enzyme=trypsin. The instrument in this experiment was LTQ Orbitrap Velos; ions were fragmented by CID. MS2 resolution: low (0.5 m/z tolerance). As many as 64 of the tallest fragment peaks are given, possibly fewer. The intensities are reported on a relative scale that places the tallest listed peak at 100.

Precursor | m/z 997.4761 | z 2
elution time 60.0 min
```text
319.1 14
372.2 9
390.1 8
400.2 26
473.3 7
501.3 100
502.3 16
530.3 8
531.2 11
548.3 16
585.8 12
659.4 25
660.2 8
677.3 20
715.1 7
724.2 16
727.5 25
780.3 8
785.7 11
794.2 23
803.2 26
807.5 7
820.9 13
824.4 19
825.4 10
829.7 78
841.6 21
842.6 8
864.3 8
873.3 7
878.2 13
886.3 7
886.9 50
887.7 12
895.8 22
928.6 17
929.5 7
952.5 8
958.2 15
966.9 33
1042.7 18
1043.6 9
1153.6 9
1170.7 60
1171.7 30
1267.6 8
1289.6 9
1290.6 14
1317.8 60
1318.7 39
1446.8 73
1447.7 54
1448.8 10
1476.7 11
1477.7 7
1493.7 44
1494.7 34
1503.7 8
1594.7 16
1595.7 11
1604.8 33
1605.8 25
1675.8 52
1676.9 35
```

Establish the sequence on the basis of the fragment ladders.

At charge 2+, a precursor m/z of 997.4761 gives a neutral mass of 1992.938 Da.

From the C-terminus, the y series, with water plus one proton (19.018) as its origin:
y2 319.1: +300.1 = a mass that would fit H + Y, or N + W
y3 390.1: +71.0 = A
y5 548.3: +158.2 = a mass that would fit A + S, or G + T
y6 677.3: +129.0 = E
y7 824.4: +147.1 = F
y8 952.5: +128.1 = Q
y10 1153.6: +201.1 = a mass that would fit N + S
y11 1267.6: +114.0 = N
y13 1493.7: +226.1 = a mass that would fit E + P, or L/I + L/I
y14 1594.7: +101.0 = T
What remains between the final y ion and the whole peptide (MH+)? 399.2 = a mass that would fit A + V, or G + L/I, after taking off the terminal +229.16

Stepping through the b ions from the N-terminus, beginning from a proton (1.007):
b2 400.2: +399.2 = a mass that would fit A + V, or G + L/I, after taking off the terminal +229.16
b3 501.3: +101.1 = T
b5 727.5: +226.2 = a mass that would fit E + P, or L/I + L/I
b6 841.6: +114.1 = N
b7 928.6: +87.0 = S
b8 1042.7: +114.1 = N
b9 1170.7: +128.0 = Q
b10 1317.8: +147.1 = F
b11 1446.8: +129.0 = E
b12 1503.7: +56.9 = G
b13 1604.8: +101.1 = T
b14 1675.8: +71.0 = A
Taking water and the last b ion from MH+ leaves 300.1 = a mass that would fit H + Y, or N + W

Partial sequence: [399.2]T[226.2]NSNQFEGTA[300.1].

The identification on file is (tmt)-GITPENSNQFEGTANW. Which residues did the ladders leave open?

399.2 = (tmt)-GI (calculated 399.268)
226.2 = PE (calculated 226.095)
300.1 = NW (calculated 300.122)
The peptide's calculated mass is 1992.938 Da.

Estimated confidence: 99%
Ion assignments:
| m/z | ion |
|---|---|
| 319.1 | y2 |
| 390.1 | y3 |
| 548.3 | y5 |
| 677.3 | y6 |
| 824.4 | y7 |
| 952.5 | y8 |
| 1153.6 | y10 |
| 1267.6 | y11 |
| 1493.7 | y13 |
| 1594.7 | y14 |
| 400.2 | b2 |
| 501.3 | b3 |
| 727.5 | b5 |
| 841.6 | b6 |
| 928.6 | b7 |
| 1042.7 | b8 |
| 1170.7 | b9 |
| 1317.8 | b10 |
| 1446.8 | b11 |
| 1503.7 | b12 |
| 1604.8 | b13 |
| 1675.8 | b14 |
| 372.2 | y3-H2O |
| 473.3 | y4-H2O |
| 530.3 | y5-H2O |
| 531.2 | y5-NH3 |
| 659.4 | y6-H2O |
| 807.5 | y7-NH3 |
| 1476.7 | y13-NH3 |
| 502.3 | b3 isotope |
| 660.2 | y6-H2O isotope |
| 825.4 | y7 isotope |
| 842.6 | b6 isotope |
| 929.5 | b7 isotope |
| 1043.6 | b8 isotope |
| 1171.7 | b9 isotope |
| 1318.7 | b10 isotope |
| 1447.7 | b11 isotope |
| 1477.7 | y13-NH3 isotope |
| 1494.7 | y13 isotope |
| 1595.7 | y14 isotope |
| 1605.8 | b13 isotope |
| 1676.9 | b14 isotope |